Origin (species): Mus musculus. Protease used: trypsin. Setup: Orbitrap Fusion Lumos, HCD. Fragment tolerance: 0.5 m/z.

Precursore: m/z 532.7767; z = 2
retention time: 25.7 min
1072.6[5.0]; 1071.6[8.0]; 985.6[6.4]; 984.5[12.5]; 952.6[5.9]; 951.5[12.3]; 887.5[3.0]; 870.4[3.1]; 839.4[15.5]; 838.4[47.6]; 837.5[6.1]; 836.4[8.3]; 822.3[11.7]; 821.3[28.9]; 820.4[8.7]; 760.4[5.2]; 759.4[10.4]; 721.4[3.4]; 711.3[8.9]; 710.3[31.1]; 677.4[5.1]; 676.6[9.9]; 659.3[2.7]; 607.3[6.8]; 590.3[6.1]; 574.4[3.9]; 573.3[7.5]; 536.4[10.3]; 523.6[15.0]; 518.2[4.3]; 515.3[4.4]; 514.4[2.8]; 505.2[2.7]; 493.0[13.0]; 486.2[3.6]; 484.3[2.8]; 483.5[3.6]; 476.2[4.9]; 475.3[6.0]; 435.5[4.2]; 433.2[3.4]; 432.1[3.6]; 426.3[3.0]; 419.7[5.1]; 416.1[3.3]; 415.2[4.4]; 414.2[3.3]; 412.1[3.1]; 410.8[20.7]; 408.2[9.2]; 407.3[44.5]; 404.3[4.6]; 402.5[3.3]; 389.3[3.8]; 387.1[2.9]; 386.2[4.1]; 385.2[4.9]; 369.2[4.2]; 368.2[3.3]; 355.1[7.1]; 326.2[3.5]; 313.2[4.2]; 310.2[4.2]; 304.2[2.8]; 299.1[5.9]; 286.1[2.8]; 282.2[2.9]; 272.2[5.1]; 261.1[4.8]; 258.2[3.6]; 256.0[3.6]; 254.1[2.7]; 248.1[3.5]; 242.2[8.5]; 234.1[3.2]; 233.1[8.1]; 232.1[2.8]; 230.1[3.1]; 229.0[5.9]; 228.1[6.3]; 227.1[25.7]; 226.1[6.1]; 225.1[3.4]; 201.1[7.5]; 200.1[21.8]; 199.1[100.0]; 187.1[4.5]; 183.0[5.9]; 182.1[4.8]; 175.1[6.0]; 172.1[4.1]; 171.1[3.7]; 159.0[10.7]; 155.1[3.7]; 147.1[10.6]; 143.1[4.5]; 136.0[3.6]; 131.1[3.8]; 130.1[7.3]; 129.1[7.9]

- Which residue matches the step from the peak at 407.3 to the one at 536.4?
  The match is glutamate (E): gap 129.1, residue mass 129.0.

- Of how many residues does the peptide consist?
  It has 9 residues.

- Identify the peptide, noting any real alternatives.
  LLQCAEPYK (prob. 0.99)

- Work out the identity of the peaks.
  y1 at 147.1 | y2 at 310.2 | y3 at 407.3 | y4 at 536.4 | y5 at 607.3 | y6 at 710.3 | y7 at 838.4 | y8 at 951.5 | b2 at 227.1 | y1-H2O at 129.1 | y4-H2O at 518.2 | y5-NH3 at 590.3 | y7-H2O at 820.4 | y7-NH3 at 821.3 | y7-H2O^2+ at 410.8 | a2 at 199.1 | precursor-H2O^2+ at 523.6 | imm(Y) at 136.0 | y3 isotope at 408.2 | y6 isotope at 711.3 | y7-NH3 isotope at 822.3 | y7 isotope at 839.4 | y8 isotope at 952.6

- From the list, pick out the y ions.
  y1, y2, y3, y4, y5, y6, y7 and y8.